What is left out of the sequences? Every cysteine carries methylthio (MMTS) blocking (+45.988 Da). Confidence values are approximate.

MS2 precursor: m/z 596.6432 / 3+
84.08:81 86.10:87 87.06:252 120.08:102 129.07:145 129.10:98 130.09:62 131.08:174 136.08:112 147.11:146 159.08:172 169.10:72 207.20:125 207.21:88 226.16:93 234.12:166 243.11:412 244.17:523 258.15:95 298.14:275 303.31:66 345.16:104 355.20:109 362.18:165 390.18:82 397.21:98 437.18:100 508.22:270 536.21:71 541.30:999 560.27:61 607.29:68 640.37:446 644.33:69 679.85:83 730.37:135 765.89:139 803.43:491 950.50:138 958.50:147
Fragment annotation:
147.11: y1
958.50: y9
644.33: y12++
679.85: y13++
730.37: y14++
765.89: y15++
159.08: b2
258.15: b3
129.10: y1-H2O
130.09: y1-NH3
131.08: a2
84.08: imm K-NH3
86.10: imm L/I
Call: SAVATAESLGLDRPASDK
Confidence: good
Modified residues: none
Molecular formula: C74H126N22O29
Mass error: +0.9 ppm
Matched intensity: 21%
Backbone bonds with an ion: 7 of 17
Taxon: Mus musculus
Stretches of unproven order: S1-A2, E7-L9, G10-D17
Apparently also in the isolation window: AGNFYVPAEPK/2 at m/z 596.81, with b2 129.07, b3 243.11, y2 244.17, b4 390.18, y5 541.30, y6 640.37, y7 803.43, y8 950.50

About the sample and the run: Sampled organism(s): Mus musculus. Experimental condition: strain: TSGFP trophoblast stem cell line; material: trophoblast stem cells; genotype: Tbl1x-3xFlag overexpression; treatment: PD0325901; dose: 3 µM; extract: anti-FLAG co-immunoprecipitation of nuclear extract, on-bead digest; method: Q Exactive HF. Peptides were produced with trypsin as the protease. Which fragmentation method? HCD.